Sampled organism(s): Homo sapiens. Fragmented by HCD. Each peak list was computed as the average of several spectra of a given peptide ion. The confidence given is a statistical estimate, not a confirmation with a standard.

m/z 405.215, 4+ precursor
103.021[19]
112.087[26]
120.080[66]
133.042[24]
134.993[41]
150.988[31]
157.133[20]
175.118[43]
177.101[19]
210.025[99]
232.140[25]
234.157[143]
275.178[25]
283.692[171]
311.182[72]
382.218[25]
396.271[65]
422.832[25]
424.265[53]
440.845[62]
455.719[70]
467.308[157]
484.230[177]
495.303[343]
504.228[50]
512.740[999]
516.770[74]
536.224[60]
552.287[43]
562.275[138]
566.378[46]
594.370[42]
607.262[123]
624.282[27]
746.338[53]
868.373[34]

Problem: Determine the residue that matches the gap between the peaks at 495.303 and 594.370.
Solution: The residue matching the gap of 99.067 is valine (V), residue mass 99.068.

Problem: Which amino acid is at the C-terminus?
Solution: Arginine, symbol R.

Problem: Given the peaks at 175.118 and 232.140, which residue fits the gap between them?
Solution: For a gap of 57.022, the match is glycine (G), with residue mass 57.021.

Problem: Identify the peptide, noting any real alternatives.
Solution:
- GPRIAVGGFRAGSC[+57.0215]GR: 0.99

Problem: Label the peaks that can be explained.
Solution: y10 2+ at 512.74 | b5 at 495.30 | y9 2+ at 484.23 | a5 at 467.31 | y11 2+ at 562.28 | y6 at 607.26 | b3 at 311.18 | y8 2+ at 455.72 | F immonium at 120.08 | a4 at 396.27 | y5 at 536.22 | b4 at 424.27 | y7-NH3 at 746.34 | y10-NH3 2+ at 504.23 | a6 at 566.38 | y1 at 175.12 | b6 at 594.37 | R-NH3 immonium at 112.09 | y2 at 232.14 | C(cam) immonium at 133.04

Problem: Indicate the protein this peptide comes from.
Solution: Keratin, type II cuticular Hb5 (KRT85, P78386), residues 63 to 78.

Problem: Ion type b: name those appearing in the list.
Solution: b3, b4, b5 and b6.

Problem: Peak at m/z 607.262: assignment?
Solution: m/z 607.262 is assigned as y6, that is, the last 6 residues (AGSCGR), charge 1+.